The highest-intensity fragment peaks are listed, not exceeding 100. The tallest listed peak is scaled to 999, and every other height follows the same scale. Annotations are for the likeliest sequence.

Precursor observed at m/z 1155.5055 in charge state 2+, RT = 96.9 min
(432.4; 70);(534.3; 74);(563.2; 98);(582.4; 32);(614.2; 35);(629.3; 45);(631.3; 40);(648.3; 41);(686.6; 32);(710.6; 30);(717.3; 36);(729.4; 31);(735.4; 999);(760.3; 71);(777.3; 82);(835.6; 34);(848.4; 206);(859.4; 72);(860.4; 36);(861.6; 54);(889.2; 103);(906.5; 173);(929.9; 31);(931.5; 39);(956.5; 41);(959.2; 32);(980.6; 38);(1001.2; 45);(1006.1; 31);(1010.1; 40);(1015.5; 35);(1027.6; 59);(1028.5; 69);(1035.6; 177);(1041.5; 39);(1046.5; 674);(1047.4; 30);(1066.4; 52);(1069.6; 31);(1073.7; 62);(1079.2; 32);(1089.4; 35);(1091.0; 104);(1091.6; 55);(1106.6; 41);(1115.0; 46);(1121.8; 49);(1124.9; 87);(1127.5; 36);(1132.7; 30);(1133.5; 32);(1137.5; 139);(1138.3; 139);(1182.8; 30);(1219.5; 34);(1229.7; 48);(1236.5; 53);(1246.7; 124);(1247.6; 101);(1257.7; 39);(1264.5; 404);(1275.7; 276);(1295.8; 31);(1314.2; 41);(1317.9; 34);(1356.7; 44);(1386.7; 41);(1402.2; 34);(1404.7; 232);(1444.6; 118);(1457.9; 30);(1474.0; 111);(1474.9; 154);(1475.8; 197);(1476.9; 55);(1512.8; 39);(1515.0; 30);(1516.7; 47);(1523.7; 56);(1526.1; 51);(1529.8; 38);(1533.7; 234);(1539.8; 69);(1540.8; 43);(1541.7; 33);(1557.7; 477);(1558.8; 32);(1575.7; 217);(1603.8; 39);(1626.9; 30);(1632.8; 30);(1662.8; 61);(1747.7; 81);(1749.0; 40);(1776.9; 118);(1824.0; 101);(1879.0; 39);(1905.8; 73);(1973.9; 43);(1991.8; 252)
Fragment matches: y7 735.4 | y10 1046.5 | b13-H2O 1557.7 | b10 1264.5 | y12 1275.7 | b17 1991.8 | y14 1533.7 | y13 1404.7 | b13 1575.7 | y8 848.4 | b8 1035.6 | b7 906.5 | b10-H2O 1246.7 | y16 1776.9 | b12-H2O 1444.6 | y16^2 or b7-NH3 889.2 | y5 563.2 | b6 777.3 | b15 1747.7 | b4 534.3 | y17 1905.8 | b6-NH3 760.3 | y4 432.4 | y10-H2O 1028.5 | y15 1662.8 | y19^2 1091.6 | y14-NH3 1516.7 | b17-H2O 1973.9 | y13-H2O 1386.7 | b5 648.3 | b5-NH3 631.3 | y18^2 1010.1 | y9-H2O 931.5 | b16 1879.0 | y12-H2O 1257.7 | y7-H2O 717.3 | b9-NH3 1133.5 | y10 isotope 1047.4 | b14 1632.8
Possible sequences:
- (cam)-AYLENEEEDNPTIGDMIGDK (probable, 85%)
- something else (unlikely, 15%)
Chemical formula: C96H148N24O40S
Error: -1.8 ppm
Bond coverage: 15 of 19
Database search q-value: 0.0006
From protein: Small ribosomal subunit protein bS1 (rpsA, Q99U14)
Position in protein: 366-385
Observed mass: 2308.996 Da
Order not shown by the fragments: D9-N10, P11-T12, G18-K20

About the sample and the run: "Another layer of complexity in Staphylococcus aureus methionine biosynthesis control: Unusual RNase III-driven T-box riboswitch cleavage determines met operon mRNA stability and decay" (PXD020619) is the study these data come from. Species sampled: Staphylococcus aureus subsp. aureus str. Newman. The sample: strain: Newman; material: cells; medium: chemically defined medium without methionine; treatment: methionine addition after methionine deprivation; dose: 10 mM methionine; time: 240 min after methionine addition; method: Orbitrap Elite, label-free. The peptides come from proteins digested with trypsin. For these spectra the fragmentation method was CID. Low-resolution MS/MS; allow 0.5 m/z on fragment masses.